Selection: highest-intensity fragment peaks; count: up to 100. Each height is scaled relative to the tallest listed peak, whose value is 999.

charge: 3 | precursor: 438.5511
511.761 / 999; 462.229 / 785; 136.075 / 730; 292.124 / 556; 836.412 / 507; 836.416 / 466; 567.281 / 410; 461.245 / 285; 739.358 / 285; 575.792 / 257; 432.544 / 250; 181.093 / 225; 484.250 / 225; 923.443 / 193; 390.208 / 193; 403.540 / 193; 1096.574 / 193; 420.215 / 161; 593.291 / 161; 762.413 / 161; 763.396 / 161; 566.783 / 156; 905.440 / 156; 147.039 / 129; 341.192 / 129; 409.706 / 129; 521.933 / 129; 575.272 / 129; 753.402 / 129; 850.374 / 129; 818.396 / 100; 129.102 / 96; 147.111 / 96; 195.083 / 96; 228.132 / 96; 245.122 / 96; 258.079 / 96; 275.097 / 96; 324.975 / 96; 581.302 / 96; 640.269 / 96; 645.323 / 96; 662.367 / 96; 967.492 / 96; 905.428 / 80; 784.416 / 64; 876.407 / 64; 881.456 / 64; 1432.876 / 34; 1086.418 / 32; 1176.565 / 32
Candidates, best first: {"YQVSPFNHGHK": 0.99}
PTMs: none
Theoretical neutral mass: 1312.6313 Da
Bonds covered: 7 of 10
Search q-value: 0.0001
Precursor neutral mass: 1312.631 Da
Peak identities:
129.102 → y_1-H2O
136.075 → immonium Y
147.111 → y_1
228.132 → internal QV
292.124 → b_2
341.192 → y_3
432.544 → precursor-H2O+++
462.229 → y_8++
511.761 → y_9++
566.783 → y_10-H2O++
567.281 → y_10-NH3++
575.272 → b_5
575.792 → y_10++
739.358 → y_6
818.396 → b_7-H2O
836.416 → y_7
905.440 → y_8-H2O
923.443 → y_8

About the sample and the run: The biological material was derived from Sus scrofa domesticus. Experimental condition: material: spermatozoa. Digestion enzyme: trypsin. The measurements were made on TripleTOF 5600.